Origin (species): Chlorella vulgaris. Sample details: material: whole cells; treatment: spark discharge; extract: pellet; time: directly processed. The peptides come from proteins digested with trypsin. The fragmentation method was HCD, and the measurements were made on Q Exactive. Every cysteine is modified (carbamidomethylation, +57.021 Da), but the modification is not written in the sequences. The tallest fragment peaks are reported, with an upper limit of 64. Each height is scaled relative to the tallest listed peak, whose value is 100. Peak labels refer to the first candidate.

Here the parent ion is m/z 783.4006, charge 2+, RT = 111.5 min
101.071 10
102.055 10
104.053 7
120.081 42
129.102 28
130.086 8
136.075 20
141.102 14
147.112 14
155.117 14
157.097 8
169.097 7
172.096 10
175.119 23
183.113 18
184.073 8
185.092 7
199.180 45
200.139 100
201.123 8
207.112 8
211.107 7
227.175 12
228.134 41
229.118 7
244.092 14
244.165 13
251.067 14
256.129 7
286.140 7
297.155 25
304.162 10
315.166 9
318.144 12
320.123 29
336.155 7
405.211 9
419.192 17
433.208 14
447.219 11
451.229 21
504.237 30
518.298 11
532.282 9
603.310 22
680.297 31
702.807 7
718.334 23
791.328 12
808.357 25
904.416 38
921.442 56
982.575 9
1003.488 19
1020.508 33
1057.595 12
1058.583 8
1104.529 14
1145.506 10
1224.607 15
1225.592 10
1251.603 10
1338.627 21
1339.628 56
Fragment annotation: 101.071 (immonium Q) | 102.055 (immonium E) | 120.081 (immonium F) | 175.119 (y(1)+) | 199.180 (a(2)+) | 227.175 (b(2)+) | 286.140 (IDG internal) | 304.162 (y(2)+) | 320.123 (DGF internal) | 419.192 (DGFV internal) | 433.208 (IDGF internal) | 451.229 (y(3)+) | 680.297 (y(6)+) | 791.328 (y(7)-NH3+) | 808.357 (y(7)+) | 904.416 (y(8)-NH3+) | 921.442 (y(8)+) | 1003.488 (y(9)-NH3+) | 1020.508 (y(9)+) | 1224.607 (y(11)+) | 1339.628 (y(12)+)
Candidates, best first: {"IIDGFVLQGGDFER": "99%"}
Formula: C71H108N18O22
Monoisotopic mass: 1564.7886 Da
Mass error: -1.2 ppm
Bond coverage: 9 of 13
Order taken from the database: G4-F5, G9-D11